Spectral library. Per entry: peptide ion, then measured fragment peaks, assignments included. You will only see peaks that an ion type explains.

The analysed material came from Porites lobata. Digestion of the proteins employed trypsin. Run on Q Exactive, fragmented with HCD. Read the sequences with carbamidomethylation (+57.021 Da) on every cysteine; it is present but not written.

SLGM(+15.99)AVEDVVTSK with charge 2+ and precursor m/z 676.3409
mz = 104.053 relInt = 87 label = imm(M)
mz = 129.102 relInt = 228 label = y1-H2O
mz = 130.086 relInt = 140 label = y1-NH3
mz = 147.113 relInt = 274 label = y1
mz = 173.128 relInt = 999 label = a2
mz = 201.123 relInt = 526 label = b2
mz = 234.145 relInt = 134 label = y2
mz = 258.145 relInt = 295 label = b3
mz = 276.101 relInt = 112 label = int. GM(+15.99)A
mz = 335.192 relInt = 237 label = y3
mz = 405.179 relInt = 87 label = b4
mz = 412.220 relInt = 75 label = b5-CH4SO
mz = 434.261 relInt = 112 label = y4
mz = 533.330 relInt = 82 label = y5
mz = 644.342 relInt = 89 label = p-CH4SO++
mz = 648.357 relInt = 88 label = y6
mz = 777.399 relInt = 350 label = y7
mz = 876.467 relInt = 265 label = y8
mz = 947.503 relInt = 330 label = y9
mz = 1087.564 relInt = 84 label = y11-CH4SO
mz = 1151.564 relInt = 102 label = y11
Match probability: 99%

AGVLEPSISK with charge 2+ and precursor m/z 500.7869
mz = 70.066 relInt = 105 label = imm(P)
mz = 72.081 relInt = 999 label = imm(V)
mz = 84.045 relInt = 29 label = imm(E-H2O)
mz = 84.081 relInt = 39 label = imm(K-NH3)
mz = 86.097 relInt = 474 label = imm(L/I)
mz = 101.071 relInt = 42 label = a2
mz = 102.055 relInt = 34 label = imm(E)
mz = 129.066 relInt = 56 label = b2
mz = 129.102 relInt = 138 label = y1-H2O
mz = 130.086 relInt = 32 label = y1-NH3
mz = 147.113 relInt = 71 label = y1
mz = 157.097 relInt = 24 label = int. GV
mz = 167.081 relInt = 22 label = int. PS-H2O
mz = 173.128 relInt = 48 label = int. SI-CO
mz = 183.113 relInt = 88 label = int. SI-H2O
mz = 185.092 relInt = 27 label = int. PS
mz = 185.165 relInt = 94 label = int. VL-CO
mz = 200.139 relInt = 30 label = a3
mz = 201.123 relInt = 53 label = int. SI
mz = 213.160 relInt = 66 label = int. VL
mz = 215.139 relInt = 70 label = int. LE-CO
mz = 228.134 relInt = 255 label = b3
mz = 234.145 relInt = 81 label = y2
mz = 243.134 relInt = 89 label = int. LE
mz = 270.181 relInt = 25 label = int. GVL
mz = 280.165 relInt = 42 label = int. PSI-H2O
mz = 298.176 relInt = 30 label = int. PSI
mz = 347.229 relInt = 26 label = y3
mz = 385.208 relInt = 26 label = int. PSIS
mz = 434.261 relInt = 23 label = y4
mz = 513.304 relInt = 27 label = y5-H2O
mz = 531.314 relInt = 353 label = y5
mz = 642.346 relInt = 99 label = y6-H2O
mz = 660.356 relInt = 114 label = y6
mz = 773.440 relInt = 186 label = y7
Match probability: 99%

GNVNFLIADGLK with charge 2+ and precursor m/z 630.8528
mz = 120.081 relInt = 797 label = imm(F)
mz = 129.102 relInt = 287 label = y1-H2O
mz = 130.086 relInt = 152 label = y1-NH3
mz = 147.113 relInt = 380 label = y1
mz = 155.045 relInt = 171 label = b2-NH3
mz = 172.072 relInt = 999 label = b2
mz = 243.145 relInt = 94 label = a3
mz = 260.197 relInt = 90 label = y2
mz = 271.140 relInt = 142 label = b3
mz = 317.218 relInt = 264 label = y3
mz = 432.245 relInt = 118 label = y4
mz = 503.283 relInt = 345 label = y5
mz = 616.366 relInt = 415 label = y6
mz = 729.452 relInt = 343 label = y7
mz = 876.518 relInt = 245 label = y8
mz = 990.562 relInt = 336 label = y9
Match probability: 99%